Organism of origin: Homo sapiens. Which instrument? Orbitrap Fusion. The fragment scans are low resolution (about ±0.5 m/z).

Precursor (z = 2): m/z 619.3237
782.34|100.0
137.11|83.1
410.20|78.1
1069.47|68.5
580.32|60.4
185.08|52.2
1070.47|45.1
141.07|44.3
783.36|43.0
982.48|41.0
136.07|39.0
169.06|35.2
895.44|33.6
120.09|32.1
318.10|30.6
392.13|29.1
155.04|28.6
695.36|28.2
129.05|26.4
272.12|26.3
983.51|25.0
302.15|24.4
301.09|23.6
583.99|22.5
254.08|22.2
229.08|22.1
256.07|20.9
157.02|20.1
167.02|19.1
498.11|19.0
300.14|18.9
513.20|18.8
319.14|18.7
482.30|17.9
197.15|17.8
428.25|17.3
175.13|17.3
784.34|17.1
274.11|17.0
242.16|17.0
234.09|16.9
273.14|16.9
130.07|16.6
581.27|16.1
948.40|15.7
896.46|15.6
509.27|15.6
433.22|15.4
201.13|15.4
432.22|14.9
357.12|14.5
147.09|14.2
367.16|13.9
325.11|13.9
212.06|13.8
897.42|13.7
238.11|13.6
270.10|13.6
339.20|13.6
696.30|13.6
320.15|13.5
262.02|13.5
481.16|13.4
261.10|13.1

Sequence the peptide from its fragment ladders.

The neutral mass of the precursor (m/z 619.3237, 2+) is 1236.633 Da.

y-ion series, C-terminus onward, starting at 19.018 (water plus a proton):
y? 185.08: +166.06 = a gap that this step does not resolve
y? 410.20: +225.12 = a gap that could be K/Q + P
y? 509.27: +99.07 = V
y? 580.32: +71.05 = A
y? 695.36: +115.04 = D
y? 782.34: +86.98 = S
y? 895.44: +113.10 = L/I
y? 982.48: +87.04 = S
y? 1069.47: +86.99 = S
Gap between the last y ion and the whole peptide (MH+): 168.17 = a gap that could be A + P

b series read N-terminus first; origin at a proton (1.007):
b2 169.06: +168.05 = a gap that could be A + P
b3 256.07: +87.01 = S

Sequence with mass gaps: {168.05}SSLSDAV{225.12}{166.06}. L = Leu or Ile.

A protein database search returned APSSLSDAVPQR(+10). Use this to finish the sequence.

168.05 = AP (calculated 168.090)
225.12 = PQ (calculated 225.111)
166.06 = R(+10) (calculated 166.109)
Its calculated mass is 1236.634 Da, and the precursor gives 1236.633.

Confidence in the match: almost certain, 99%
Ion assignments:
- y7, 782.34
- y3, 410.20
- y10, 1069.47
- y5, 580.32
- y1, 185.08
- y10 13C, 1070.47
- a2, 141.07
- y7 13C, 783.36
- y9, 982.48
- b2, 169.06
- y8, 895.44
- y3-H2O or y7^2+, 392.13
- y6, 695.36
- y9 13C, 983.51
- y11^2+, 583.99
- b3, 256.07
- y1-H2O, 167.02
- a5, 428.25
- y5 13C, 581.27
- y8 13C, 896.46
- y4, 509.27
- b4-H2O, 325.11
- b3-H2O, 238.11
- y6 13C, 696.30